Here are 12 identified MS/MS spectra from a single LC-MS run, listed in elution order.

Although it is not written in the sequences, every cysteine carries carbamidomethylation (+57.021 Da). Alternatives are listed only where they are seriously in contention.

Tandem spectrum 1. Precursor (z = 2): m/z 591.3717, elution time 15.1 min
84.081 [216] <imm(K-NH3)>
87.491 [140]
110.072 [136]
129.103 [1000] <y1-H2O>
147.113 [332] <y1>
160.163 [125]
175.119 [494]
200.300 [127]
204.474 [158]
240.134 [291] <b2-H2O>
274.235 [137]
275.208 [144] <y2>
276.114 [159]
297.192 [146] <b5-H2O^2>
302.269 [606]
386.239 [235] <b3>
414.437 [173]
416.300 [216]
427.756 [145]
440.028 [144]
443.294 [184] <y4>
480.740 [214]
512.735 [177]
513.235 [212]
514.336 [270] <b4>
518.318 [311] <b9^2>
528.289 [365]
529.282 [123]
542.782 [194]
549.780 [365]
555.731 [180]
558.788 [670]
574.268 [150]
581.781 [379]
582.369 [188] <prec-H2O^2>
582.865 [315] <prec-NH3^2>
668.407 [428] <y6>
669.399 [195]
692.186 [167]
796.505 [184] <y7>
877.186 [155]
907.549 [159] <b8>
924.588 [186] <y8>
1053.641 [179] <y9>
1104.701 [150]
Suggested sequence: KEKKPQPAKK
Confidence: very high
Alternatives: none close
Modifications: none
Monoisotopic mass: 1180.7292 Da
Explained intensity: 42%
Residues whose order the peaks leave open: P5-Q6, P7-A8

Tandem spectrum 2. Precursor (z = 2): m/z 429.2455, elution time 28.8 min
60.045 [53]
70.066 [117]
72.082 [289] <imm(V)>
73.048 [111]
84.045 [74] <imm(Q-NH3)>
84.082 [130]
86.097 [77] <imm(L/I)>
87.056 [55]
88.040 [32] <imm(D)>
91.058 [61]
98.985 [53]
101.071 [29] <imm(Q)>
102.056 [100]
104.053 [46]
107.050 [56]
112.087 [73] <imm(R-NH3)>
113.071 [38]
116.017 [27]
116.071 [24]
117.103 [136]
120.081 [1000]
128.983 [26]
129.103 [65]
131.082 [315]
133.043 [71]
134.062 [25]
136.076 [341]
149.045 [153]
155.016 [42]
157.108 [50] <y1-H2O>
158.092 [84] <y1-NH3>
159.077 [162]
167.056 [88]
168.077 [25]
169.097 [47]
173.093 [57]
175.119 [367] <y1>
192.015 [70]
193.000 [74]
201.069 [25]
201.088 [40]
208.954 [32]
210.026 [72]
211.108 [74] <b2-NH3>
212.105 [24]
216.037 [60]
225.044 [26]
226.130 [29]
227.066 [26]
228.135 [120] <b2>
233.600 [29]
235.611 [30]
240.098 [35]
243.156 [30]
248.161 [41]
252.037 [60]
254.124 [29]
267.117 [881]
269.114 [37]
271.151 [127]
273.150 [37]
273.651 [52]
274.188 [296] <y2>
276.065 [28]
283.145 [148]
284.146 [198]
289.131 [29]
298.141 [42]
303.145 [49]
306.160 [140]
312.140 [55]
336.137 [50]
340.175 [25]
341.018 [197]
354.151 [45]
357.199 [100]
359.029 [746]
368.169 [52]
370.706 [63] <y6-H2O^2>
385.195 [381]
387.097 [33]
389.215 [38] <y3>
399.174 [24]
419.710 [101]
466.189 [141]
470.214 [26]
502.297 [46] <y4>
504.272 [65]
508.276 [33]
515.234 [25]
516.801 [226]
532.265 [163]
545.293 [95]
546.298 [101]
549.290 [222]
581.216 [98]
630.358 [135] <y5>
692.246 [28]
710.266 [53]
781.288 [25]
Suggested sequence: VQQLDVR
Confidence: high
Alternatives: none close
Modifications: none
Monoisotopic mass: 856.4767 Da
Explained intensity: 17%
Residues whose order the peaks leave open: V1-Q2

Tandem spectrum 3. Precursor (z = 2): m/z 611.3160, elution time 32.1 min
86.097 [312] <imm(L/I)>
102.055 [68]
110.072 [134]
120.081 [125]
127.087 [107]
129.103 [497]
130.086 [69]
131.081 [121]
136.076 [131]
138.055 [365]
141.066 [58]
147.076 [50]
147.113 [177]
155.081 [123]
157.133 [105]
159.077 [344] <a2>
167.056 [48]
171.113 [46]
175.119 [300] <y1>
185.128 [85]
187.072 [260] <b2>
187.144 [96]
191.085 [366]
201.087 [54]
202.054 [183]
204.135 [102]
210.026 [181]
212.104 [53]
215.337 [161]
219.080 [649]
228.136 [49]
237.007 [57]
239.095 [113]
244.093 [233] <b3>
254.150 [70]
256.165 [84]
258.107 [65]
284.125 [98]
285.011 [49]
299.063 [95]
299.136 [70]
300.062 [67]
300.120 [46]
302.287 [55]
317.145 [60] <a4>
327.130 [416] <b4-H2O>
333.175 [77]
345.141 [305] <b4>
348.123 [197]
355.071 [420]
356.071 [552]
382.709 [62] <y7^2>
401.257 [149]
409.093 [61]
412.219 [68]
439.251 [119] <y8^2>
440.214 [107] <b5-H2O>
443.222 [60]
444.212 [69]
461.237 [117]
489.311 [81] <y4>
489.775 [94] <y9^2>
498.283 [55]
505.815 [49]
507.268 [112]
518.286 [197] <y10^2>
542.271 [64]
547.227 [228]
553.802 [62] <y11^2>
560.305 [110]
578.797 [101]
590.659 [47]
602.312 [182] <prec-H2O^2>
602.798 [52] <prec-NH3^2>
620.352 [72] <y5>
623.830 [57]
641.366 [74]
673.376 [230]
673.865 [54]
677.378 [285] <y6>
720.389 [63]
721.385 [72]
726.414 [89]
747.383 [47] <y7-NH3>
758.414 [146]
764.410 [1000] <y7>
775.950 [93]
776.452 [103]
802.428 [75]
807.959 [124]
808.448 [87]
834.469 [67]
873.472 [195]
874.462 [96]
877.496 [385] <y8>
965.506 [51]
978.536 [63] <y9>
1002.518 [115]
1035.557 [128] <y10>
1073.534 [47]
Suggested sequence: DAGTISGMSVKR
Confidence: very high
Alternatives: none close
Modifications: none
Monoisotopic mass: 1220.6183 Da
Explained intensity: 35%
Residues whose order the peaks leave open: S9-K11

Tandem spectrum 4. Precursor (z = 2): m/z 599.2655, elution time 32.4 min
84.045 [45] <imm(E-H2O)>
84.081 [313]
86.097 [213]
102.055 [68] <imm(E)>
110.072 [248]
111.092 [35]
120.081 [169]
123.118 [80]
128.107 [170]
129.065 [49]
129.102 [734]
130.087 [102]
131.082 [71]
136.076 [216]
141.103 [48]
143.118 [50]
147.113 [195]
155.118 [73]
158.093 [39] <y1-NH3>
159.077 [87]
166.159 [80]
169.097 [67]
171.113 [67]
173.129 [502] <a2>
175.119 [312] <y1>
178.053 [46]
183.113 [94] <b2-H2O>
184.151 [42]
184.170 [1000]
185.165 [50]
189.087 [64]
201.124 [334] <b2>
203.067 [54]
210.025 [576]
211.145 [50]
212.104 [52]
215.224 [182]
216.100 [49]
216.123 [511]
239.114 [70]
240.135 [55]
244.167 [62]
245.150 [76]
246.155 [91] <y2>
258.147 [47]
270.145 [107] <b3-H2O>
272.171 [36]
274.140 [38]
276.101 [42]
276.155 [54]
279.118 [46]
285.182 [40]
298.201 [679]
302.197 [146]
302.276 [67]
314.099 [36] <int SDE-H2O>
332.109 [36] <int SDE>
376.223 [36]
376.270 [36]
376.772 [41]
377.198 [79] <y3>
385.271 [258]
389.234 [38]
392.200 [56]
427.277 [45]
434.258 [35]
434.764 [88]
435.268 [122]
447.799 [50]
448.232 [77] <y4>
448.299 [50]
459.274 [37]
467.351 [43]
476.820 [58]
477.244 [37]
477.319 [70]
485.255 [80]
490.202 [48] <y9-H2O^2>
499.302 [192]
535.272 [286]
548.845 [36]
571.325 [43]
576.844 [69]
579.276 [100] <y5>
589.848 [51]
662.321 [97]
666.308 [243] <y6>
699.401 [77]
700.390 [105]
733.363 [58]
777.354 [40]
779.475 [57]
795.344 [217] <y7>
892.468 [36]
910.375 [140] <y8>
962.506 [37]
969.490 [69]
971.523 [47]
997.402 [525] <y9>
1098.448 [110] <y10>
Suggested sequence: VTSDESMAMAR
Confidence: very high
Alternatives: none close
Modifications: none
Monoisotopic mass: 1196.5166 Da
Explained intensity: 25%
Residues whose order the peaks leave open: none

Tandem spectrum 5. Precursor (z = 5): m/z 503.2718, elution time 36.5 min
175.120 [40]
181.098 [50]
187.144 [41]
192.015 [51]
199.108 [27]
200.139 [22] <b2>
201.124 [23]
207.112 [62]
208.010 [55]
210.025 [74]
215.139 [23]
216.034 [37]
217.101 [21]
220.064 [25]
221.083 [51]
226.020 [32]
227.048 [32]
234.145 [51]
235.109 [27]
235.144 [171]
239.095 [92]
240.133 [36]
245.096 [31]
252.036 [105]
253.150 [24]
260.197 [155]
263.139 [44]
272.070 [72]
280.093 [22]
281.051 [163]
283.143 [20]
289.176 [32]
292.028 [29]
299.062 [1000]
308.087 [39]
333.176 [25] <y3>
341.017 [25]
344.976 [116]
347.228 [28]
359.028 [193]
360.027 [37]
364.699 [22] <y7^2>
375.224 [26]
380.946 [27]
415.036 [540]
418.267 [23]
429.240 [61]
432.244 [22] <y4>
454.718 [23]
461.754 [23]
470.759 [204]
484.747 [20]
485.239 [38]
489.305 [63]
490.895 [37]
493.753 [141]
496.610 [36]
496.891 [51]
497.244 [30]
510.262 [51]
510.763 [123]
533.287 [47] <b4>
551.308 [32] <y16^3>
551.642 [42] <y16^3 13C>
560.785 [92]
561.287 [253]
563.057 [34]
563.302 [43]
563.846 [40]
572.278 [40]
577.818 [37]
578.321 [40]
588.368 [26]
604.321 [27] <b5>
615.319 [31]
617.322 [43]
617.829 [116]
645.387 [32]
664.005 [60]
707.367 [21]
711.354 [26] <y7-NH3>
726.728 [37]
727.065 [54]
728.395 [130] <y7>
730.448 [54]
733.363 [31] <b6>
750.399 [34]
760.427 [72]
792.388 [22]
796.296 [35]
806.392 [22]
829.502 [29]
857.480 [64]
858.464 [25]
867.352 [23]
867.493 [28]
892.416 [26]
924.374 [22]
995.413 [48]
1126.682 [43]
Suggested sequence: KAWFAEQPRPTATTAKPAQVGEK
Confidence: high
Alternatives: none close
Modifications: none
Monoisotopic mass: 2511.3234 Da
Explained intensity: 6%
Residues whose order the peaks leave open: K1-A2, W3-F4, P8-K16, P17-Q19, G21-K23

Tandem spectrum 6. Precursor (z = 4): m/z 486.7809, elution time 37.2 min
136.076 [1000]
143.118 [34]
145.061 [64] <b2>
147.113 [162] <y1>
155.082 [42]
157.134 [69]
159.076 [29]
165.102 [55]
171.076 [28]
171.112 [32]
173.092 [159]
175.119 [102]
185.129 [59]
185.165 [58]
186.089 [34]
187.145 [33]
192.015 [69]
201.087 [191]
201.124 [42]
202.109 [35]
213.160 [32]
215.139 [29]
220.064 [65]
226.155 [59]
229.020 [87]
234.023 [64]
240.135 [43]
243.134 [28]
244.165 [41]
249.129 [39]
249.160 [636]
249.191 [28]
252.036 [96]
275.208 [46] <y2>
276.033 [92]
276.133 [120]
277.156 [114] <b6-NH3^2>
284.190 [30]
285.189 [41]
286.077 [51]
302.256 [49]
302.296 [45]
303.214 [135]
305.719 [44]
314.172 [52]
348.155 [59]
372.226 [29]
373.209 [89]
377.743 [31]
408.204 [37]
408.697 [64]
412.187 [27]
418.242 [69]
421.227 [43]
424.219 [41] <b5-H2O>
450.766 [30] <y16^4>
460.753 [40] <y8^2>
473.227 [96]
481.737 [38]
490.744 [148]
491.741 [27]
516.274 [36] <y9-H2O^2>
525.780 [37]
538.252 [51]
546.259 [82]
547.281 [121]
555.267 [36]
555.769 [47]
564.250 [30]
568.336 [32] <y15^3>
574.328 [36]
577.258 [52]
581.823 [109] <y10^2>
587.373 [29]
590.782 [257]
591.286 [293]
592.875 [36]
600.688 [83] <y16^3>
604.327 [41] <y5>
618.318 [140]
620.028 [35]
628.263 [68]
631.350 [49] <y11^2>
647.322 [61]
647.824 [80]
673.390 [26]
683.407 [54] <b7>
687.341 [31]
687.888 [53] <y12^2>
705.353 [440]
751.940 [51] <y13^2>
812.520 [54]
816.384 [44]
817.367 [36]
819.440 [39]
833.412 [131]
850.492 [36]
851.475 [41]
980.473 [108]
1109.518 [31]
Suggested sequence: SGPTVKLVLETSKEAEKK
Confidence: high
Alternatives: none close
Modifications: none
Monoisotopic mass: 1943.0939 Da
Explained intensity: 12%
Residues whose order the peaks leave open: S1-G2, T4-V5, L9-E10, T11-K13, E14-E16
Probable second peptide in the scan: YLAEFQSAEDRK/3 at m/z 486.24, with y2 303.214, y3 418.242, y4 547.281, y5 618.318, y6 705.353, y7 833.412, y8 980.473, y9 1109.518

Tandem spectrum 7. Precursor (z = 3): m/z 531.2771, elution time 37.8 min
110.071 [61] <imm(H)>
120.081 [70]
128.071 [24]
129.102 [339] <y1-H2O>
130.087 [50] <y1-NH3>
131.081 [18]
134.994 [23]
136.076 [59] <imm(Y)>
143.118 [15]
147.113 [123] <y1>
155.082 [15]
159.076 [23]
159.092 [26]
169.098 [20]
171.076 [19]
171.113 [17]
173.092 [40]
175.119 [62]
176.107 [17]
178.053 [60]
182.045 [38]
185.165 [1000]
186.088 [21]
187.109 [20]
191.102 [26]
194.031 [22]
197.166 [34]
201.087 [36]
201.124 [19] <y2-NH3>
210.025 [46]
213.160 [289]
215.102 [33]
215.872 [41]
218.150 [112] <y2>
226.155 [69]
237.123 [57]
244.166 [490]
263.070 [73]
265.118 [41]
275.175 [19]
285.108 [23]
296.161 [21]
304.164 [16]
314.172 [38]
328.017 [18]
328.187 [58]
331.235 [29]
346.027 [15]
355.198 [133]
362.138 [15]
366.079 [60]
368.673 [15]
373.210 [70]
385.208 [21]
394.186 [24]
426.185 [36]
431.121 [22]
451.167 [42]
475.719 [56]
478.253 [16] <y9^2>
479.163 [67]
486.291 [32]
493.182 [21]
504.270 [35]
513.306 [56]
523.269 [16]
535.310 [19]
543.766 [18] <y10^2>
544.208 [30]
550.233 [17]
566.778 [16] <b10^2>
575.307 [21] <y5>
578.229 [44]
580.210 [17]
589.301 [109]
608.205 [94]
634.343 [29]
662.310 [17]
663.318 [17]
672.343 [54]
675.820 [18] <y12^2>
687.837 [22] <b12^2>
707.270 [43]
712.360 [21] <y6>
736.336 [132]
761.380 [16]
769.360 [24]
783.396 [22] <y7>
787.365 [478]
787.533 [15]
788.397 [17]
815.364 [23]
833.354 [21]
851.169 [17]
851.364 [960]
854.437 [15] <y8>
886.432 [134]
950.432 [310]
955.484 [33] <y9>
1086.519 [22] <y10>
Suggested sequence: KITYMTAAHDLEAK
Confidence: high
Alternatives: none close
Modifications: none
Monoisotopic mass: 1590.8076 Da
Explained intensity: 13%
Residues whose order the peaks leave open: K1-I2, T3-Y4, L11-E12

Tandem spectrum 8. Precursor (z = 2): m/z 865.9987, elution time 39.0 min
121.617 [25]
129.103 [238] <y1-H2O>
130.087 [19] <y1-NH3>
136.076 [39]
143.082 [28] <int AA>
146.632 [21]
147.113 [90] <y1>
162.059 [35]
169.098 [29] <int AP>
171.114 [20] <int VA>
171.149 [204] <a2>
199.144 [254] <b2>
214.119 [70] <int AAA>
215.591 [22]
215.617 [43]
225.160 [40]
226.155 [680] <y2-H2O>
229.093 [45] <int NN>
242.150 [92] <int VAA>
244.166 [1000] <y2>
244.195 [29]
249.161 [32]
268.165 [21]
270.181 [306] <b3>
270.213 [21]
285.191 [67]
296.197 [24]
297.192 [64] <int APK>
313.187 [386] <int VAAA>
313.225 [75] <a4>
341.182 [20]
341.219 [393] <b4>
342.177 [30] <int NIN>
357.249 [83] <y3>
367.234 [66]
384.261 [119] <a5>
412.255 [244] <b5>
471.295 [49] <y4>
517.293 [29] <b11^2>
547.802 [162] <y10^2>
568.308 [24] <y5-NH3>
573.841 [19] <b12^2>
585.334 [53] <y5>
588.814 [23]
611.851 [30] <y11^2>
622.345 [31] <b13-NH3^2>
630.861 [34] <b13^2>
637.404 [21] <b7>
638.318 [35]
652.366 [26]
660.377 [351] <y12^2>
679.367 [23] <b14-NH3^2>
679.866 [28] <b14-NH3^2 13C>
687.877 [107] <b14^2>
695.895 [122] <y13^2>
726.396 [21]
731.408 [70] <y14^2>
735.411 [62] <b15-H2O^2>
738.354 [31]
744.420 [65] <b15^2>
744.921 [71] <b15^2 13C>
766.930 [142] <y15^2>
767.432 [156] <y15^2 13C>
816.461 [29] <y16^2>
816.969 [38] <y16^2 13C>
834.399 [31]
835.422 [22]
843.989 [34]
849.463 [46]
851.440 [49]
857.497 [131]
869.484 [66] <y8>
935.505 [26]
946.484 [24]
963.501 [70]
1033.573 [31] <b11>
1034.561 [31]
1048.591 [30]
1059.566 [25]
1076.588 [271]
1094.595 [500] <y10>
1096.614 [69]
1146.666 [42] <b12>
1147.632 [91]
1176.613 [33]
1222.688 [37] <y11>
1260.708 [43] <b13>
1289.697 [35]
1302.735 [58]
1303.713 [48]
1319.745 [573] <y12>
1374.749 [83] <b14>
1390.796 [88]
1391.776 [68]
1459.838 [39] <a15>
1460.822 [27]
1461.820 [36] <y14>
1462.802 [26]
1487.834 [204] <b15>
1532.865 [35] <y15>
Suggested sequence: VVAAAPKPQGNINNLPK
Confidence: very high
Alternatives: none close
Modifications: none
Monoisotopic mass: 1729.9839 Da
Explained intensity: 80%
Residues whose order the peaks leave open: P8-Q9, G10-N11

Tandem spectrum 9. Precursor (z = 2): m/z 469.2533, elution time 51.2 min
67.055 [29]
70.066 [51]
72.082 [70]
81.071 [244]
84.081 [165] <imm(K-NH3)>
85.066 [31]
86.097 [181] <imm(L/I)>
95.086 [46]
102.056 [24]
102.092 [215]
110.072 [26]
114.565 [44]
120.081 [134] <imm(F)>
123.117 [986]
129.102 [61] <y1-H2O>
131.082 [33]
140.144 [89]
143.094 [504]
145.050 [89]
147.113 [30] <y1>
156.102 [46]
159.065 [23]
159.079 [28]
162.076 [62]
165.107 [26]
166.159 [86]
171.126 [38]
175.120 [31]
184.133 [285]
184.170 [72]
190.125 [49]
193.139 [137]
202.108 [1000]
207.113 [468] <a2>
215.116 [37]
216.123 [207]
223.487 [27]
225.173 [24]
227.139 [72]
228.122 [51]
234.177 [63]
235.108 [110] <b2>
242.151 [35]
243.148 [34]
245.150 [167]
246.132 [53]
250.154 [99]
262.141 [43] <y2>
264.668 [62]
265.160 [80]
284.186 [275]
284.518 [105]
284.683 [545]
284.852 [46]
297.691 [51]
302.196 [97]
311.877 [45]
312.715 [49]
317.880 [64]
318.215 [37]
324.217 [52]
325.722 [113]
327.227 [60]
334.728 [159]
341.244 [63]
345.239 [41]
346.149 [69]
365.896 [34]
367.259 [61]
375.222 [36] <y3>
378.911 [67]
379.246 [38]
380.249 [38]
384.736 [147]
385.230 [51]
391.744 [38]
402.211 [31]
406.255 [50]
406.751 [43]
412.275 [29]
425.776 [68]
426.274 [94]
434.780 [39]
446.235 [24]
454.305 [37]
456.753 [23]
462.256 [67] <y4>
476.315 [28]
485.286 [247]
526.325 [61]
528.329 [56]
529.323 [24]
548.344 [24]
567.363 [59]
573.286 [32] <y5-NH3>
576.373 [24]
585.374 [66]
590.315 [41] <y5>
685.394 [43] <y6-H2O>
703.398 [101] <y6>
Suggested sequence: SFLQSLDK
Confidence: high
Alternatives: none close
Modifications: none
Monoisotopic mass: 936.4916 Da
Explained intensity: 15%
Residues whose order the peaks leave open: S1-F2

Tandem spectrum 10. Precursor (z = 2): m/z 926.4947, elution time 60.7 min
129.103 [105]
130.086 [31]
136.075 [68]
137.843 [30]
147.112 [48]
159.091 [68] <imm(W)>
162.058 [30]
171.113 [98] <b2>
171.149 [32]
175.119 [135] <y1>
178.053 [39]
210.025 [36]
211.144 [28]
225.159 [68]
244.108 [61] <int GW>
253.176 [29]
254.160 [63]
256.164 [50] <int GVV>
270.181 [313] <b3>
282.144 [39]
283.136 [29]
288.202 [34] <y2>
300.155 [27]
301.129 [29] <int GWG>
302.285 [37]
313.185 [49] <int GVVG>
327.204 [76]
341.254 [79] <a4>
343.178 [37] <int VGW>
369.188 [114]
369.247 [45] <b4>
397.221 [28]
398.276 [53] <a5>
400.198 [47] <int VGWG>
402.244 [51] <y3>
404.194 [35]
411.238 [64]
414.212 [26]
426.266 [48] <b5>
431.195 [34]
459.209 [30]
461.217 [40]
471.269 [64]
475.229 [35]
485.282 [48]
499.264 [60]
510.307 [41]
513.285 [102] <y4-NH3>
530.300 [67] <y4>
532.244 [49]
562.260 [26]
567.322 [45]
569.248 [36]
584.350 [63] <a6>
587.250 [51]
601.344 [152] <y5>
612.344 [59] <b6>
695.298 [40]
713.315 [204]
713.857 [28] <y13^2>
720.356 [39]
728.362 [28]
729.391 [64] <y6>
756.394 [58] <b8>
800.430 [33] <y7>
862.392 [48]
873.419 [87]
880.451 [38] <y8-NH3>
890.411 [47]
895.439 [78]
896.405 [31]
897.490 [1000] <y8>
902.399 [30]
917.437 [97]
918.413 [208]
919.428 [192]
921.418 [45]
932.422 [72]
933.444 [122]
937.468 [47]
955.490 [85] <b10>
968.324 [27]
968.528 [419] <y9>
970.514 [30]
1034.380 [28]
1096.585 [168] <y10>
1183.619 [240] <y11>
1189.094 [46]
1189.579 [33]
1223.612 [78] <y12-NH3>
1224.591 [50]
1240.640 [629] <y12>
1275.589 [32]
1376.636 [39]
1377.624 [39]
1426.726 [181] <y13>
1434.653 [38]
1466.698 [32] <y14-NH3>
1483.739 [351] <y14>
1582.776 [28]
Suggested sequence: IGVVGWGSQAPAQAQNIR
Confidence: very high
Alternatives: none close
Modifications: none
Monoisotopic mass: 1850.9751 Da
Explained intensity: 59%
Residues whose order the peaks leave open: I1-G2

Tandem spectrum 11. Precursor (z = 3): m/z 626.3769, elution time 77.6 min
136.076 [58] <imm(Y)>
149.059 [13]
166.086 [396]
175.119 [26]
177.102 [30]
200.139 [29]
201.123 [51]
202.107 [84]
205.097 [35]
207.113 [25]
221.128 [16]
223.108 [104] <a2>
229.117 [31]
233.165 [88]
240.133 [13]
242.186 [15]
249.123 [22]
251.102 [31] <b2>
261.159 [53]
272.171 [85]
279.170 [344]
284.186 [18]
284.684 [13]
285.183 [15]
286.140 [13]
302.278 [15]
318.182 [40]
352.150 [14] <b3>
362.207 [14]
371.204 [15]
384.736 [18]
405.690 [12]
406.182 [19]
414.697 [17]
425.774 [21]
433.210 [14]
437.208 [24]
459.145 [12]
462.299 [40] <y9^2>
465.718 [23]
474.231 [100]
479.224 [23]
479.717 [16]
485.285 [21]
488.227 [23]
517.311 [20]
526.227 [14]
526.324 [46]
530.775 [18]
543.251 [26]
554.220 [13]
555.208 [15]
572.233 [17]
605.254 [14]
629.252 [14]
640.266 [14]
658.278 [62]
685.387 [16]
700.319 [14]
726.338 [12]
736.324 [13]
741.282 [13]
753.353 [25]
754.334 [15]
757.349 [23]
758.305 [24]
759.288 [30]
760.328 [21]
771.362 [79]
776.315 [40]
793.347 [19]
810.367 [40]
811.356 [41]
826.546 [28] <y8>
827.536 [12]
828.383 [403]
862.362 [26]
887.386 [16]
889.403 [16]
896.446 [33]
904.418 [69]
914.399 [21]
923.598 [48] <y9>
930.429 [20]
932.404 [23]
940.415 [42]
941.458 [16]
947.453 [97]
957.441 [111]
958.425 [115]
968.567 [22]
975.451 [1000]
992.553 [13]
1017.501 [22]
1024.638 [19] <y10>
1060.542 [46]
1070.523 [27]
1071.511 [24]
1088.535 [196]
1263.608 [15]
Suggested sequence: SYTFILKTPPASVLLVK
Confidence: high
Alternatives: none close
Modifications: none
Monoisotopic mass: 1876.1074 Da
Explained intensity: 6%
Residues whose order the peaks leave open: S1-Y2, F4-K7, P10-K17
Probable second peptide in the scan: AKGNGDDLGFLF/2 at m/z 627.31, with y1 166.086, b2 200.139, y2 279.170, b4 371.204, b6 543.251, b7 658.278, b8 771.362, b9 828.383, b10 975.451, b11 1088.535

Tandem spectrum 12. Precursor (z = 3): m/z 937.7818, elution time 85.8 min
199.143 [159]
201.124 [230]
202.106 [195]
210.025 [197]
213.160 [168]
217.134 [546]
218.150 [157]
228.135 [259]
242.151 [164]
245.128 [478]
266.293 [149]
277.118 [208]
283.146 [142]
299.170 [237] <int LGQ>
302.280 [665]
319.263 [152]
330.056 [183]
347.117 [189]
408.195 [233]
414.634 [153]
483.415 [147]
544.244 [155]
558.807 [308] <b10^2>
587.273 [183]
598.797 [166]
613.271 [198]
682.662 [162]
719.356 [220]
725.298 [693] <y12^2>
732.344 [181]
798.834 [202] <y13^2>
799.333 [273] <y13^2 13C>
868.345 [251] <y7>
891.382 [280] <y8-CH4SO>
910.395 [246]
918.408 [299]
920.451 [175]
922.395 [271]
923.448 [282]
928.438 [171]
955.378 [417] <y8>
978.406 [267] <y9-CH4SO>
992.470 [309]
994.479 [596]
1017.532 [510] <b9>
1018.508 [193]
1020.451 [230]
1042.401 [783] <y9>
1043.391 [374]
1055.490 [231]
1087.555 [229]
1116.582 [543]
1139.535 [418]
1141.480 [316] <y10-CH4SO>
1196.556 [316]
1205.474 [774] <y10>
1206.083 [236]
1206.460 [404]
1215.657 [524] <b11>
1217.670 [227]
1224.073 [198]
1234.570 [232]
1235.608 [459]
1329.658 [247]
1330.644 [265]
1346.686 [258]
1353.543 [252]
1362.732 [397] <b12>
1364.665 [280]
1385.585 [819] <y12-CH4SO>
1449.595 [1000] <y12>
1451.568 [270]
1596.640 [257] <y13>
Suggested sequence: TKVQFDLGQVVFPFYSSSDEQSM[+15.9949]R
Confidence: high
Alternatives: none close
Modifications: oxidation on M23
Monoisotopic mass: 2810.3221 Da
Explained intensity: 37%
Residues whose order the peaks leave open: T1-Q9, P13-F14, S18-R24

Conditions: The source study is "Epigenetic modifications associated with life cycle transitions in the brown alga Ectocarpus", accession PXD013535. The sample was sourced from Ectocarpus siliculosus. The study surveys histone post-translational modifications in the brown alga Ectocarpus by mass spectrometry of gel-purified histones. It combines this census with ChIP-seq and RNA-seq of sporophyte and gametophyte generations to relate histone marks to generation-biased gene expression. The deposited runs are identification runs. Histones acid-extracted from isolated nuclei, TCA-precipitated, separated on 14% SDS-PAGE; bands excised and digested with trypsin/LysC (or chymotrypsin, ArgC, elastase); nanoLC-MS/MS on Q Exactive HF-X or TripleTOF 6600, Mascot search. Conditions of this sample: strain: Ec32; material: histones from isolated nuclei; extract: acid-extracted histones, SDS-PAGE gel band, protease digest. Proteins were proteolysed with trypsin. MS instrument: Q Exactive HF-X | fragmentation: HCD.